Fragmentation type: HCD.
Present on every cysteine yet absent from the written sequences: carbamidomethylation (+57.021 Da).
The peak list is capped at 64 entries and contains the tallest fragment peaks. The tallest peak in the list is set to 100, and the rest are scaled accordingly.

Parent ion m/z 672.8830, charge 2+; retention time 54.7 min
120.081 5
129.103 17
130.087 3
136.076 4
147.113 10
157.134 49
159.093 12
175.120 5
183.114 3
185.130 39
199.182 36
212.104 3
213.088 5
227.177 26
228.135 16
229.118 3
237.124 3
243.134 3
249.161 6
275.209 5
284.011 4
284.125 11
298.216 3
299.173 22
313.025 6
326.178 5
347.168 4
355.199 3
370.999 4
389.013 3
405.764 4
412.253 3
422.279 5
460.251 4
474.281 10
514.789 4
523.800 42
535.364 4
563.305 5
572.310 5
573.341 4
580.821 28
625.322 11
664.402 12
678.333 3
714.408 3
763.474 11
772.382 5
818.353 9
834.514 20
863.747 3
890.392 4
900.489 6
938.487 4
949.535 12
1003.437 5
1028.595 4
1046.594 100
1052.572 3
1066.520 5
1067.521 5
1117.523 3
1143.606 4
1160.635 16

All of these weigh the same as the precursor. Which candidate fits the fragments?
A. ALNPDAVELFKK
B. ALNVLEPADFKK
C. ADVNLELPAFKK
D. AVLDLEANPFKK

Answer: A (ALNPDAVELFKK). Matches among the b and y ions: 14 for A, 9 for B, 3 for C and 3 for D.

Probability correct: 99%
Matched peaks: immonium F at 120.081, y1-H2O+ at 129.103, y1-NH3+ at 130.087, y1+ at 147.113, a2+ at 157.134, b2+ at 185.130, internal NP at 212.104, internal PD at 213.088, internal LN at 228.135, internal VE at 229.118, internal EL at 243.134, y2+ at 275.209, internal PDA at 284.125, b3+ at 299.173, y3+ at 422.279, y9-H2O++ at 514.789, y9++ at 523.800, y4+ at 535.364, y10-NH3++ at 572.310, y10++ at 580.821, internal PDAVEL at 625.322, y5+ at 664.402, y6+ at 763.474, y7+ at 834.514, y8+ at 949.535, y9+ at 1046.594, y10-NH3+ at 1143.606, y10+ at 1160.635